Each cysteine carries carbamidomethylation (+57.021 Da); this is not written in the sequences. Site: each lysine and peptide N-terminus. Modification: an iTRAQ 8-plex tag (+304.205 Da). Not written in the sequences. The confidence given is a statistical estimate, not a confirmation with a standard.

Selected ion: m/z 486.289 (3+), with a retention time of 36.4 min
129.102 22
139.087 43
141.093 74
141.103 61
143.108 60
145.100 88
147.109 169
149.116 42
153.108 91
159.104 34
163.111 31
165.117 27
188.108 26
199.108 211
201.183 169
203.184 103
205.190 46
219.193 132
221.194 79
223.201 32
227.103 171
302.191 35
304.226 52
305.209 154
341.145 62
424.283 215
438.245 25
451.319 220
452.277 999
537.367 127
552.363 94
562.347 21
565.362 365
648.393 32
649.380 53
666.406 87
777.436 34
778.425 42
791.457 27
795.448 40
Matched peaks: b1 452.277, b2 565.362, y1 451.319, a1 424.283, internal PE-CO 199.108, internal PE 227.103, tag ion 305.209, a2 537.367, y2 552.363, y3 666.406, internal PEN 341.145, y3-NH3 649.380, y4-NH3 778.425, y4 795.448, y4-H2O 777.436, y3-H2O 648.393, b4 791.457, y5-NH3++ 438.245
Shortlist: {"FLPENTK": "near certain"}
Mods: only the fixed ones
Molecular formula: C53[13C]14H109N15[15N]2O18
Matched intensity: 67%
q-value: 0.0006
Observed mass: 1455.845 Da

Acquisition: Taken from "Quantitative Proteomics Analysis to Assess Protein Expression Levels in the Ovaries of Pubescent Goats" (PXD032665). Species sampled: Capra hircus. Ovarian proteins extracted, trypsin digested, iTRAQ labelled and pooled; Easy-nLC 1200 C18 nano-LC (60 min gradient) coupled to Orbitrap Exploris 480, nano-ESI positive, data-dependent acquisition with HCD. The sample: strain: Anhui white goat; material: ovary; itraq mix: prepubertal and pubertal ovaries. The protein sample was treated with trypsin for digestion.